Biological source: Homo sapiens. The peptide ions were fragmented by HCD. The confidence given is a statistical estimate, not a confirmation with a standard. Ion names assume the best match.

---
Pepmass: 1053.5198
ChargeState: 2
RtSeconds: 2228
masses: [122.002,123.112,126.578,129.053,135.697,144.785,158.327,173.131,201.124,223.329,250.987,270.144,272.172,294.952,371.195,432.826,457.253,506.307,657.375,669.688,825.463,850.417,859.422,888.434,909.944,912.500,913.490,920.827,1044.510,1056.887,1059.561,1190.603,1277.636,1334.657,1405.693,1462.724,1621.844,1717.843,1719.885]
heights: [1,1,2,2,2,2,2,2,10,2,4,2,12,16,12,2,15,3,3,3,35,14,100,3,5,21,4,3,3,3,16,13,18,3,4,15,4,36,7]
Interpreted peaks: 272.172 is y2, 457.253 is y4, 657.375 is y6, 825.463 is y8, 912.500 is y9, 1059.561 is y10, 1190.603 is y11, 1277.636 is y12, 1405.693 is y13, 1462.724 is y14, 1717.843 is y17, 859.422 is y17++, 909.944 is y18++, 201.124 is b2, 850.417 is y17-H2O++, 270.144 is b3-H2O, 371.195 is b4-H2O, 173.131 is a2, 1044.510 is precursor-H2O++
Interpretation: VTSTPGTGQSMFSPASIGQPR (99%)
Modified residues: none | Formula: C89H144N26O31S | Calculated mass: 2105.0212 Da | Error: +1.8 ppm | Backbone bonds with an ion: 13 of 20 | Source protein: Nucleoporin NUP35 (NUP35, Q8NFH5) | Protein's organism: Homo sapiens | Order not fixed by the main ion series: V1-T2, P5-T7, P14-A15, S16-I17, G18-Q19, P20-R21